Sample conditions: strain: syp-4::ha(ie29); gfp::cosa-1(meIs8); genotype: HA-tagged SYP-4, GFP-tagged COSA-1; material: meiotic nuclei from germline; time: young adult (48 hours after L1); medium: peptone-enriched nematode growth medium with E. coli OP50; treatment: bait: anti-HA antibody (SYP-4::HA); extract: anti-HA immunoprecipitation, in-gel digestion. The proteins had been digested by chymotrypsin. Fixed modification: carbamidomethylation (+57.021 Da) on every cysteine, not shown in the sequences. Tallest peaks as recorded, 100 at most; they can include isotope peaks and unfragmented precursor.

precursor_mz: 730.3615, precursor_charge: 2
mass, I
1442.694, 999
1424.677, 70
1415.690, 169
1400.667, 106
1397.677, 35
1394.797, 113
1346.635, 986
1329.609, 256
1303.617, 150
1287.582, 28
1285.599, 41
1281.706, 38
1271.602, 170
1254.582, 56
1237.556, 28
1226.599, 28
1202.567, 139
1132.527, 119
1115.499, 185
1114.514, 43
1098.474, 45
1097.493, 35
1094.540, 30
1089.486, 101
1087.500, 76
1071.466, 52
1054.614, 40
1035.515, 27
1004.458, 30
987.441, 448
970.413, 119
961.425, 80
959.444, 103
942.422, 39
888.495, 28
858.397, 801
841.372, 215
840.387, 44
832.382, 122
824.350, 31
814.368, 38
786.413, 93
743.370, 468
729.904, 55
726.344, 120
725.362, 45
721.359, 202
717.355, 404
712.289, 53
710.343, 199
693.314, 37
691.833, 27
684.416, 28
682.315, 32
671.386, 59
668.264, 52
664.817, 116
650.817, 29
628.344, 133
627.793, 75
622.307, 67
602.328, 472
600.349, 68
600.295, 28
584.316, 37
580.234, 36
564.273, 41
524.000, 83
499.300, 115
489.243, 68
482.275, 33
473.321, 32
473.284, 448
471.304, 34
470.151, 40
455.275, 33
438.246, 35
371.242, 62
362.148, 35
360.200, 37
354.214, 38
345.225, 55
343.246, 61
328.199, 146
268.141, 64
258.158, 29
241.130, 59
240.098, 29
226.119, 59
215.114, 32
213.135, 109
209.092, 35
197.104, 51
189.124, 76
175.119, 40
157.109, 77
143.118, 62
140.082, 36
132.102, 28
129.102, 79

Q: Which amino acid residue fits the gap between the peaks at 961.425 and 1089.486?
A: A difference of 128.061 is observed; it matches glutamine (Q), residue mass 128.059.

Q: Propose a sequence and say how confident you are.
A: RTIQEDDEQRGL
Confidence: almost certain

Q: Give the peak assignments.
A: y(1) = 132.102, y(2) = 189.124, b(2)-NH3 = 241.130, b(2) = 258.158, y(3)-NH3 = 328.199, a(3) = 343.246, y(3) = 345.225, b(3)-NH3 = 354.214, b(3) = 371.242, y(4)-H2O = 455.275, a(4) = 471.304, y(4) = 473.284, b(4)-NH3 = 482.275, b(4) = 499.300, y(5)-H2O = 584.316, a(5) = 600.349, y(5) = 602.328, b(10)-NH3 2+ = 627.793, b(5) = 628.344, b(11) 2+ = 664.817, y(6) = 717.355, prec-H2O 2+ = 721.359, b(6)-H2O = 725.362, b(6)-NH3 = 726.344, b(6) = 743.370, y(7)-H2O = 814.368, y(7) = 832.382, b(7)-H2O = 840.387, b(7)-NH3 = 841.372, b(7) = 858.397, a(8) = 959.444, y(8) = 961.425, b(8)-NH3 = 970.413, b(8) = 987.441, y(9)-H2O = 1071.466, a(9) = 1087.500, y(9) = 1089.486, b(9)-H2O = 1097.493, b(9)-NH3 = 1098.474, b(9) = 1115.499, y(10) = 1202.567, b(10)-NH3 = 1254.582, b(10) = 1271.602, y(11)-H2O = 1285.599, y(11) = 1303.617